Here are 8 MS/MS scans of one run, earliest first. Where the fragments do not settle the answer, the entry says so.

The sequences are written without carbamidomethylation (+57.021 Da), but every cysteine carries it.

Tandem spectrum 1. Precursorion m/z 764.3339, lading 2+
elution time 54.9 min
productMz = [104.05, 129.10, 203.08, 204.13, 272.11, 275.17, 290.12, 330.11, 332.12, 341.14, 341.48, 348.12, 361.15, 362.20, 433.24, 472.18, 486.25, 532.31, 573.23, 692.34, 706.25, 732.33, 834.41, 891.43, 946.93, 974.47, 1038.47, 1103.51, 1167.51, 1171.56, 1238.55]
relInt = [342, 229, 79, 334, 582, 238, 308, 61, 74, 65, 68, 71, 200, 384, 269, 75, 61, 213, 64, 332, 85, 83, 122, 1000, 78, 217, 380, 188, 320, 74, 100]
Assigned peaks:
104.05 imm M
129.10 y1-H2O
203.08 int(MA)
204.13 y2
272.11 b3-H2O
275.17 y3
290.12 b3
330.11 int(AEM(ox)-H2O)
332.12 int(MAE)
348.12 int(AEM(ox))
361.15 b4
362.20 y4
433.24 y5
472.18 b5-H2O
532.31 y6
573.23 b6-CH4SO
692.34 y7
732.33 parent-CH4SO++
834.41 y9
891.43 y10
974.47 y11-CH4SO
1038.47 y11
1103.51 y12-CH4SO
1167.51 y12
1238.55 y13
Candidate: ASMAEM(ox)GAACVASAGK, confident

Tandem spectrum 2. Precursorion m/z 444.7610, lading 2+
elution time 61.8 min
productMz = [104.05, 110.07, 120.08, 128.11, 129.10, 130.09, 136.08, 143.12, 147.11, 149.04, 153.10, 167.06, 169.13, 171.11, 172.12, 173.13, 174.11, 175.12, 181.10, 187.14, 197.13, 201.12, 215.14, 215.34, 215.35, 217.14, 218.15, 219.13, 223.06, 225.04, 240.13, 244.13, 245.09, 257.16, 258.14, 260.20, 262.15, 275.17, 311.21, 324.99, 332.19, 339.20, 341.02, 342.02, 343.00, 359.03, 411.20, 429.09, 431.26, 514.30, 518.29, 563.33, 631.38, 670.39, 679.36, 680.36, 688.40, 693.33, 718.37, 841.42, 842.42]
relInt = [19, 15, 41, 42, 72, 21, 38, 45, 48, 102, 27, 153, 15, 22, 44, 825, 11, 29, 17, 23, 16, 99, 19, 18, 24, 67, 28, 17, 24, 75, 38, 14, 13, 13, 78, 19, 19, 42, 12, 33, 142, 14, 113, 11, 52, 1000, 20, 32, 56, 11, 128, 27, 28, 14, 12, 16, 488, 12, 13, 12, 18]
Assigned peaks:
129.10 y1-H2O
130.09 y1-NH3
143.12 int(IG-CO)
147.11 y1
171.11 int(IG)
173.13 a2
201.12 b2
218.15 y2
240.13 b3-H2O
244.13 int(SVG)
257.16 y3-H2O
258.14 b3
275.17 y3
332.19 y4
431.26 y5
518.29 y6
631.38 y7
670.39 y8-H2O
688.40 y8
Candidate: SIGLSVGGAK, confident

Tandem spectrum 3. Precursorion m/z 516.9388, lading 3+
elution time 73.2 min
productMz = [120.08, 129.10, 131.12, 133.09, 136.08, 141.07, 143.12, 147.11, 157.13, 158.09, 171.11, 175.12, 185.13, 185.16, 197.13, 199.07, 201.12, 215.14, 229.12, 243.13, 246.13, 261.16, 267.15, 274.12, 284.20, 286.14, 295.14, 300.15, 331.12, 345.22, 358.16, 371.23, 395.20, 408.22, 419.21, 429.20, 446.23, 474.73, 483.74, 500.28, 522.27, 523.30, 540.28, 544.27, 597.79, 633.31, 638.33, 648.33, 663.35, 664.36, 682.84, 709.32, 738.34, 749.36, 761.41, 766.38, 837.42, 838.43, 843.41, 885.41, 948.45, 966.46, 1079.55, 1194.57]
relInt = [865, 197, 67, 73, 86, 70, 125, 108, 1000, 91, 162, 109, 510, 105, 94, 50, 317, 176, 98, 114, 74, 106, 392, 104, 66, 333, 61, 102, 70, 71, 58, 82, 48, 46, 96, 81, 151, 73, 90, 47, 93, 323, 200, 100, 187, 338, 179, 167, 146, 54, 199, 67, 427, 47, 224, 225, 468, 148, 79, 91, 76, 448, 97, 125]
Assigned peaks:
136.08 imm Y
157.13 a2
158.09 y1-NH3
175.12 y1
185.13 b2
284.20 b3
300.15 int(IGE)
371.23 b4
633.31 y12++
682.84 y13++
Candidate: AIVSSGIGEQTYAPR, doubtful

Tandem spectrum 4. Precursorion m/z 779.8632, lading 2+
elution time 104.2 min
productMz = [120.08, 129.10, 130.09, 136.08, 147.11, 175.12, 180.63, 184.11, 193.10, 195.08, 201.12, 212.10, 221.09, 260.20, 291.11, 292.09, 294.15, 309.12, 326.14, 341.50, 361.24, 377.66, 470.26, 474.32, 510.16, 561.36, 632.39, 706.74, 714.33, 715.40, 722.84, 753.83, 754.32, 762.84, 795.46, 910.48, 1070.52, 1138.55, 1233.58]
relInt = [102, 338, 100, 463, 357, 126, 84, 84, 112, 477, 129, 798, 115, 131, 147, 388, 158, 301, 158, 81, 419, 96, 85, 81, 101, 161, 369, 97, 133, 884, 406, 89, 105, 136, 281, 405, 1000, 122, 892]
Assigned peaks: nothing assigned
Candidate: unidentified

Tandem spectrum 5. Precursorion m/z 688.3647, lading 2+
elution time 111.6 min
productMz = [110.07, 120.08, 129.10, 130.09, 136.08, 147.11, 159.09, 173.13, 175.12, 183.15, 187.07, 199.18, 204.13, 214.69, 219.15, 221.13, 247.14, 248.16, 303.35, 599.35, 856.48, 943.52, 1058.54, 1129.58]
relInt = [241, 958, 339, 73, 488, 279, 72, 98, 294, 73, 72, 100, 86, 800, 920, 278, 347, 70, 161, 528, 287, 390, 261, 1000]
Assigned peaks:
120.08 imm F
175.12 y1
187.07 int(AD)
219.15 a2
247.14 b2
599.35 y5
856.48 y8
943.52 y9
1058.54 y10
1129.58 y11
Candidate: FVADSGSLPVLDR, confident

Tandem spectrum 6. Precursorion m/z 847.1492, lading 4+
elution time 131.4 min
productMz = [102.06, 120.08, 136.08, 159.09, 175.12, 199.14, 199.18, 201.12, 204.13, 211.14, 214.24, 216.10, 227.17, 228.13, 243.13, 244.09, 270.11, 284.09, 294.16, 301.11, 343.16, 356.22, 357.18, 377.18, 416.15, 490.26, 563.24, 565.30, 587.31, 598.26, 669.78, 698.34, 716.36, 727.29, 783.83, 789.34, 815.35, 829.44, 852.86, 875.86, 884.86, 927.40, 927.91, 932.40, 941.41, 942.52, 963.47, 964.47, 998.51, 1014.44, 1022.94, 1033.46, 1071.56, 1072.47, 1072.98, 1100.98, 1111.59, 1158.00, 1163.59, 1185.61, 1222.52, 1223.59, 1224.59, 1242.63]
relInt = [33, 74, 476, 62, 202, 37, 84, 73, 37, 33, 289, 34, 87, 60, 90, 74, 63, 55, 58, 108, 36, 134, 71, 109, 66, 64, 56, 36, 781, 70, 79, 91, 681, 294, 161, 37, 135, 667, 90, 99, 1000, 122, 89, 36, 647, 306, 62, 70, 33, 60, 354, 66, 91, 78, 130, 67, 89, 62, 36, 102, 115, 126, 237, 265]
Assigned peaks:
102.06 imm E
136.08 imm Y
175.12 y1
199.18 int(LI-CO)
201.12 int(LS)
211.14 int(PL)
216.10 int(NE-CO)
227.17 int(LI)
243.13 int(EL)
244.09 int(NE)
294.16 y5++
301.11 int(GNE)
356.22 int(ELI)
357.18 int(NEL)
377.18 y3
490.26 y4
587.31 y5
698.34 y6-H2O
716.36 y6
783.83 b14++
815.35 b22+++
829.44 y7
875.86 b16-H2O++
884.86 b16++
932.40 b17-H2O++
941.41 b17++
942.52 y8
1022.94 b18++
1071.56 y9
1072.47 b19++
1072.98 b19++ M+1
1100.98 b20++
1158.00 b21++
1185.61 y10
1222.52 b22++
1242.63 y11
Candidate: VIM(ox)HDCGTHEGVDVSDIYVGNELIEPLSDR, fairly confident

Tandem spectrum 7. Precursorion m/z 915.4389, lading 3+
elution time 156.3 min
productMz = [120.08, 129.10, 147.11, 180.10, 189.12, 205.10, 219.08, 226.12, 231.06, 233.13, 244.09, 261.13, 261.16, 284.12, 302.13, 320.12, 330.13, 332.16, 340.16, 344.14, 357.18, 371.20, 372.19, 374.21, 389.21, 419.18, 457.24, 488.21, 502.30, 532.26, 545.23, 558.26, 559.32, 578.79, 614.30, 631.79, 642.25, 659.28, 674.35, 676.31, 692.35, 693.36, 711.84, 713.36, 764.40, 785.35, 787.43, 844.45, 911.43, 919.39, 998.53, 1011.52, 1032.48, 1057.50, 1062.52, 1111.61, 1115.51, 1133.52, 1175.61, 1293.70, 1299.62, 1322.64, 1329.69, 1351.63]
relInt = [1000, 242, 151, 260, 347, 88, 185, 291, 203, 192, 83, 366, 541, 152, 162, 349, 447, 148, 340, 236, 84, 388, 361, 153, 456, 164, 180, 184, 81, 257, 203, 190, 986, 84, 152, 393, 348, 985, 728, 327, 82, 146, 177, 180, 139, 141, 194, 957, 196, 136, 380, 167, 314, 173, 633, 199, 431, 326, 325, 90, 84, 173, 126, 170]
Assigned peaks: nothing assigned
Candidate: no peptide assigned

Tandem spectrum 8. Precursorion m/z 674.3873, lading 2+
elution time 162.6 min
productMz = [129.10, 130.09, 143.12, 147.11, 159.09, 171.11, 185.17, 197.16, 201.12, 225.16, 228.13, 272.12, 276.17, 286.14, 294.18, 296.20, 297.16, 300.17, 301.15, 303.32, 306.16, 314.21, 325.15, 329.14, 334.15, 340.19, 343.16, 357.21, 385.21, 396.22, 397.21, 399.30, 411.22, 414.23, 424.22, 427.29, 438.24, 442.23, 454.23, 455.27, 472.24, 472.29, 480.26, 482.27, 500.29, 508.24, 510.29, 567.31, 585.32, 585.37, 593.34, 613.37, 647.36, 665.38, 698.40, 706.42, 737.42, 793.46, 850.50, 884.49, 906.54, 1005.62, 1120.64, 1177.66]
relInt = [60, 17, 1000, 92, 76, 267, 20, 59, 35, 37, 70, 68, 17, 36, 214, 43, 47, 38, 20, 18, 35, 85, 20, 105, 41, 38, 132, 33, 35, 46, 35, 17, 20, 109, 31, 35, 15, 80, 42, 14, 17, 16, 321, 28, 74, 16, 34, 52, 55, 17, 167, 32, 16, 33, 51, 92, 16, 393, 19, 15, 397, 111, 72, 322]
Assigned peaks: nothing assigned
Candidate: unknown

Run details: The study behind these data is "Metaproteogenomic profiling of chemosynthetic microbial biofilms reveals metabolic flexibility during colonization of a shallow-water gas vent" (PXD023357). Proteins extracted in Laemmli buffer with DTT, sonication, 95 °C, then urea; SDS-PAGE in-gel tryptic digest; label-free nanoLC-MS/MS on C18 with Q Exactive HF, data-dependent top-20 HCD; X!Tandem search against metagenomes. Conditions of this sample: organism: microbial mat metagenome (Epsilon- and Gammaproteobacteria); material: filamentous microbial biofilm; setting: shallow-water marine gas vent, about 3 m depth; extract: total protein, Laemmli buffer and urea, in-gel trypsin digest; method: label-free nanoLC-MS/MS, C18, Q Exactive HF, data-dependent acquisition. Proteins were cut into peptides with trypsin.